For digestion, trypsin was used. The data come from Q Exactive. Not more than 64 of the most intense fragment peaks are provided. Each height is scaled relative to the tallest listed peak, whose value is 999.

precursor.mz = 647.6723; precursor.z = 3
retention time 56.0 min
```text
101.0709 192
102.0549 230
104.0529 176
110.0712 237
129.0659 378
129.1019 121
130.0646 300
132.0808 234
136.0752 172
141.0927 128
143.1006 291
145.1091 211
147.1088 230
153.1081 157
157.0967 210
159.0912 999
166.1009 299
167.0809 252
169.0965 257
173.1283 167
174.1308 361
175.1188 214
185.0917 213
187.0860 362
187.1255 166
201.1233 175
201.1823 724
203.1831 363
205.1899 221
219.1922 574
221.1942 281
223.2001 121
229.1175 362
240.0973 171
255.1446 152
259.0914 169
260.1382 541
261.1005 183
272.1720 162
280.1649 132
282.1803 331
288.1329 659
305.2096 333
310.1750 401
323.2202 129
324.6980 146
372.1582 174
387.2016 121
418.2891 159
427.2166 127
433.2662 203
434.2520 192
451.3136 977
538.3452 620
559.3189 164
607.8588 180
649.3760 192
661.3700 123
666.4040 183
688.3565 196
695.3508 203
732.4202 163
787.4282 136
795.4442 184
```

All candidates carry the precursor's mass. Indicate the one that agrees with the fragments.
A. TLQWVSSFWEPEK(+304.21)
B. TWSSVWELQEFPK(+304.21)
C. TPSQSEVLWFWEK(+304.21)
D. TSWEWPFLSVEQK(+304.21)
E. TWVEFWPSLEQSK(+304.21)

E - TWVEFWPSLEQSK(+304.21). Matched b and y fragment ions: 1 for A, 2 for B, 1 for C, 1 for D and 6 for E.

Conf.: 99%
Explained peaks: 101.0709 -> imm. Q, 102.0549 -> imm. E, 159.0912 -> imm. W, 260.1382 -> a2, 288.1329 -> b2, 305.2096 -> whole tag, 324.6980 -> y3-H2O 2+, 387.2016 -> b3, 427.2166 -> internal-PSLE, 451.3136 -> y1, 538.3452 -> y2, 649.3760 -> y3-NH3, 666.4040 -> y3, 795.4442 -> y4